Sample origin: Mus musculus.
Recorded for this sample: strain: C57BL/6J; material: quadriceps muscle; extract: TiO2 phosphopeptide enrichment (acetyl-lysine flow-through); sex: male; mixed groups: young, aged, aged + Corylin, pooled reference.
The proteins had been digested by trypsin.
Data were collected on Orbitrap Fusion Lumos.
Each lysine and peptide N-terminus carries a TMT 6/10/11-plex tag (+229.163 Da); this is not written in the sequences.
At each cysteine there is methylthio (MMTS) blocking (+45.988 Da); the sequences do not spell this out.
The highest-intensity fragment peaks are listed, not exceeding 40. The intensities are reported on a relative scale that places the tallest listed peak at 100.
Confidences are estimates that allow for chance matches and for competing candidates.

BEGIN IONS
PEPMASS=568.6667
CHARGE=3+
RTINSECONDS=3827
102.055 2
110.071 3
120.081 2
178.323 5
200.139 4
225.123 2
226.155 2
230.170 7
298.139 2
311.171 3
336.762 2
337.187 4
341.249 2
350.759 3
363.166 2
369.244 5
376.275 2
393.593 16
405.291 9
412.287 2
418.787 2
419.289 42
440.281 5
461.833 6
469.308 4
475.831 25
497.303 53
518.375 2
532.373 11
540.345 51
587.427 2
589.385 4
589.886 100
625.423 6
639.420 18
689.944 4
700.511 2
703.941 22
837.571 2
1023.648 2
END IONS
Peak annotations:
587.427	b1+
700.511	b2+
350.759	b2++
837.571	b3+
419.289	b3++
475.831	b4++
532.373	b5++
589.886	b6++
639.420	b7++
110.071	imm(H)
230.170	cleaved tag
Interpretation: KLHIIDVQLS(ph) - firm, 99%
Chemical formula: C69[13C]8H133N16[15N]2O22P
Share of listed intensity explained: 49%
Backbone bonds with an ion: 7 of 9
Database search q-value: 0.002
Observed mass: 1702.978 Da
Cleavage: one end was not made by the enzyme